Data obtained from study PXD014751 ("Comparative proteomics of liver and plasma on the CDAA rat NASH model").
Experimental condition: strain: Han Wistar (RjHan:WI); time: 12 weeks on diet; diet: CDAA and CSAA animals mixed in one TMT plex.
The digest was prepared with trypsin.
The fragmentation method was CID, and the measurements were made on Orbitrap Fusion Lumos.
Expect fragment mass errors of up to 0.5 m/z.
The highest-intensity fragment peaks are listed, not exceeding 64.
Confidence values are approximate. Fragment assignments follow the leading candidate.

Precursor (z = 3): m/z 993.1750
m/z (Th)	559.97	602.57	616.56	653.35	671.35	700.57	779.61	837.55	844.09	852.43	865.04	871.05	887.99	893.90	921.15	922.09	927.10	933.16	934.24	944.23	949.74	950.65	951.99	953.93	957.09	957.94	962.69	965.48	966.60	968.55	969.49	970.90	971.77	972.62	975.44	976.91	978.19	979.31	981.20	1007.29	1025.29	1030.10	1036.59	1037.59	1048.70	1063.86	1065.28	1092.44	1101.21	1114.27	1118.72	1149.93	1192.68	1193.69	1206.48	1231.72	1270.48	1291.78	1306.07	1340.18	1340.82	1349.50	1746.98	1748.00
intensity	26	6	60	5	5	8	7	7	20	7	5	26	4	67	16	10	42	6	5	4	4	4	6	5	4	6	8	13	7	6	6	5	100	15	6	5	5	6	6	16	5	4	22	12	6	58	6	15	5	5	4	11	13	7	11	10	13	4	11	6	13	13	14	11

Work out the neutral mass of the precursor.
2976.503 Da, from (m/z − 1.00728) × 3.

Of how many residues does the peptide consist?
26 amino acid residues.

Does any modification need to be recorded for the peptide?
Yes, the peptide is modified: a TMT 6/10/11-plex tag on the N-terminus.

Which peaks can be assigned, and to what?
y8 at 852.43, y9 +L at 965.48, y10 +A at 1036.59, y12 +GV at 1192.68, y13 +V at 1291.78, y18 at 1746.98, b7++ at 559.97, b8 +I at 1231.72, b8++ at 616.56, b10++ +PA at 700.57, b12++ +GT at 779.61, b13++ +E at 844.09, b14++ +V at 893.90, b16++ +GV at 971.77, b17++ +A at 1007.29, b18++ +L at 1063.86, b19++ +G at 1092.44, b20++ +D at 1149.93, b21++ +L at 1206.48, b22++ +Q at 1270.48, b23++ +A at 1306.07, b24++ +S at 1349.50, b16-H2O++ at 962.69, y9 isotope at 966.60, y10 isotope at 1037.59, y12 isotope at 1193.69, y18 isotope at 1748.00

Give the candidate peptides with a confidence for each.
* [TMT6plex]-TSHTWFEIPAGTEVGVALGDLQASVY: 0.99

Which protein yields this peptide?
Sedoheptulokinase (Shpk, A6HGI8), residues 238 to 263.

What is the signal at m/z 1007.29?
The ion b17++ gives the peak at m/z 1007.29; it corresponds to the first 17 residues (TSHTWFEIPAGTEVGVA), charge 2+.

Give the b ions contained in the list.
b7, b8, b10, b12, b13, b14, b16, b17, b18, b19, b20, b21, b22, b23 and b24.